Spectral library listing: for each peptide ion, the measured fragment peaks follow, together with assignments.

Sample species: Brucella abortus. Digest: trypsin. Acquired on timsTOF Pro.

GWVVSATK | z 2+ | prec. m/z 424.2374
231.12: 25,
235.10: 21,
244.11: 30 "b2",
248.16: 30 "y2",
259.15: 23,
262.14: 45,
262.14: 14,
319.19: 11 "y3",
334.18: 16,
346.22: 13,
375.22: 20,
375.23: 20,
388.08: 18,
388.22: 14 "y4-18",
389.22: 14,
398.22: 12,
400.26: 12,
406.23: 66 "y4",
419.19: 10,
430.28: 11,
432.25: 63,
440.25: 12,
441.21: 13,
443.23: 12,
444.29: 20,
449.21: 10,
458.24: 50,
458.27: 11,
460.25: 10,
468.22: 11,
487.29: 13 "y5-18",
489.29: 12,
503.26: 20,
505.29: 11,
505.30: 29 "y5",
506.30: 18,
507.21: 16,
539.33: 14,
554.28: 12,
569.35: 15,
576.33: 18,
577.31: 13,
587.36: 20,
588.32: 18,
592.27: 11,
595.31: 77,
602.35: 20,
603.31: 15,
604.14: 13,
604.35: 24,
604.37: 83 "y6",
606.36: 17,
631.39: 16,
637.33: 24,
643.30: 13,
648.36: 15,
666.34: 100,
666.37: 12,
678.38: 14,
685.38: 14,
718.40: 19,
723.30: 11,
735.36: 17,
801.42: 17
Confidence: firm

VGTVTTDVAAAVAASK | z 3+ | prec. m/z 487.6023
234.14: 20 "y2",
300.12: 17 "int(TTD-18)",
305.19: 9,
311.21: 13,
318.13: 9 "int(TTD)",
323.17: 22,
339.20: 12 "b4-18",
341.19: 10,
357.18: 8 "int(DVAA)",
359.19: 12 "y4-17",
376.22: 30 "y4",
382.21: 10,
384.23: 20,
385.22: 11,
389.21: 9,
394.25: 8,
413.26: 22,
413.71: 11,
440.22: 14,
449.55: 17,
455.24: 9,
457.27: 10 "y5-18",
475.29: 29 "y5",
476.23: 18,
489.21: 11,
494.16: 9,
506.07: 9,
519.26: 12,
523.30: 14,
525.26: 8,
529.22: 15,
529.26: 10,
534.23: 9,
534.27: 9,
535.29: 14,
537.31: 9,
539.26: 8,
541.30: 14 "b6-18",
542.31: 21,
546.33: 42 "y6",
573.28: 13,
575.27: 10,
597.33: 8,
600.31: 10,
602.34: 9 "y13(2+)",
617.35: 10,
617.36: 100 "y7",
620.32: 8,
628.33: 11,
638.32: 10,
647.35: 10,
656.32: 20 "b7-18",
656.34: 12,
667.26: 8,
674.32: 23,
674.34: 48 "b7",
680.33: 8,
688.40: 71 "y8",
711.38: 8,
743.38: 11,
745.41: 9 "a8",
773.41: 11 "b8",
790.49: 9,
844.45: 8 "b9"
Confidence: firm